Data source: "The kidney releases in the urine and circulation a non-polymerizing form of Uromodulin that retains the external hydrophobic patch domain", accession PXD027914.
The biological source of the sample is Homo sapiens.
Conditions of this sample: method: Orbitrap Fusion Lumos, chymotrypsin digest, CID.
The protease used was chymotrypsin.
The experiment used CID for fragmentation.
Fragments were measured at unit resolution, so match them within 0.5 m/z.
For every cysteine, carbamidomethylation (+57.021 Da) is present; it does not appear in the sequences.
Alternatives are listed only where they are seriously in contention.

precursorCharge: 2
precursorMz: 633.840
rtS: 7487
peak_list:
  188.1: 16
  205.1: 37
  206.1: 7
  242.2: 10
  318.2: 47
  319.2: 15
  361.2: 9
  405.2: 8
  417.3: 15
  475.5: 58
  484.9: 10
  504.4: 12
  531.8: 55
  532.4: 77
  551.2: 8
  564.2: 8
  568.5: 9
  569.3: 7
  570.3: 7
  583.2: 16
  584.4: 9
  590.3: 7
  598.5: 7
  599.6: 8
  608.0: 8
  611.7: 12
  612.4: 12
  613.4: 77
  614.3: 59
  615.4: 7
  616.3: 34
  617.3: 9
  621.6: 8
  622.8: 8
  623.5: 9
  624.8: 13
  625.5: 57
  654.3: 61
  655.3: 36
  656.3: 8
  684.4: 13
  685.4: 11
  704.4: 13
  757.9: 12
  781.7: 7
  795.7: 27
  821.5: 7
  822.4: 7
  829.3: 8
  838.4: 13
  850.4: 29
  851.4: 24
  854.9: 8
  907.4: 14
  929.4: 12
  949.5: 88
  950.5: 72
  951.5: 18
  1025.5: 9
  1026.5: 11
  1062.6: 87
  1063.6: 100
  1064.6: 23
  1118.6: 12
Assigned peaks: y1 +W = 205.1; y2 +L = 318.2; y3 +V = 417.3; y5 +PV = 613.4; y6 +A = 684.4; y9 +PED = 1025.5; b2 +IQ = 242.2; b5 +PED = 583.2; b6 +A = 654.3; b8 +PV = 850.4; b9 +V = 949.5; b10 +L = 1062.6; y1-NH3 = 188.1; parent-H2O 2+ = 624.8
Candidate: IQPEDAPVVLW, 99%
Modifications: none
Intensity explained: 34%
Bond coverage: 6 of 10
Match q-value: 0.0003
Protein match: Probable serine carboxypeptidase CPVL (CPVL, Q9H3G5)
Location: 97-107
Taxon: Homo sapiens
Measured neutral mass: 1265.665 Da
Termini: one end was not made by the enzyme